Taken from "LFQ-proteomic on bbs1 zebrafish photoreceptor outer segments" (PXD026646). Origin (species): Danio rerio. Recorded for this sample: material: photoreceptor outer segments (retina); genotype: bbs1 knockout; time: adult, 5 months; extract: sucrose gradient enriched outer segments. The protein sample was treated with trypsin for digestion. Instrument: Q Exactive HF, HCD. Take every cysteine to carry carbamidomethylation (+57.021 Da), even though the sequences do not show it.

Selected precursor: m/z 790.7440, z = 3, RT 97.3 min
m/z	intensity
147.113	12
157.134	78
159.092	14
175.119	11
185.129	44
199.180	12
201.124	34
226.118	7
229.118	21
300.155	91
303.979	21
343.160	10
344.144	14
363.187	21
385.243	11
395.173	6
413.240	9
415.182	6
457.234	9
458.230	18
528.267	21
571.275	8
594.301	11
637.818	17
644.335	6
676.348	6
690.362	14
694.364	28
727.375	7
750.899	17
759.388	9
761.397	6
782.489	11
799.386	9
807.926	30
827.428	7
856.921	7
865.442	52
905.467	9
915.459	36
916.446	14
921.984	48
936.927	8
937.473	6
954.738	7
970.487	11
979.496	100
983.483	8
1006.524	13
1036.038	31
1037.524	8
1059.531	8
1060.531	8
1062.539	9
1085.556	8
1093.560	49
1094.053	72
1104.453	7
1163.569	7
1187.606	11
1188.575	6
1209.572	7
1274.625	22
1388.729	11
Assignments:
- y1, 147.113
- y3, 363.187
- y7, 759.388
- y10, 1059.531
- y12, 1187.606
- y12^2, 594.301
- y13, 1274.625
- y13^2, 637.818
- y14^2, 694.364
- y15^2, 750.899
- y16^2, 807.926
- y17^2, 865.442
- y18^2, 921.984
- y19^2, 979.496
- y20^2, 1036.038
- y21^2, 1093.560
- b2, 185.129
- b3, 300.155
- b4, 413.240
- b5, 528.267
- y17-NH3^2, 856.921
- y19-H2O^2, 970.487
- a2, 157.134
- a4, 385.243
- int(LS), 201.124
- int(LD), 229.118
- int(LDN), 343.160
- int(DID), 344.144
- y10 13C, 1060.531
- y21^2 13C, 1094.053
Best candidate: ALDIDLDNLLSGAGSRPLADSEK
Certainty: high
Elemental formula: C100H168N28O38
Theoretical neutral mass: 2369.2074 Da
Precursor error: +1.2 ppm
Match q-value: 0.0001
Source protein: AP-3 complex subunit delta-1 (ap3d1, A0A8M3AM99)
Residues: 799-821
Species: Danio rerio
Measured neutral mass: 2369.210 Da
Stretches of unproven order: A1-L2, G12-A13, G14-R16, P17-D20, S21-E22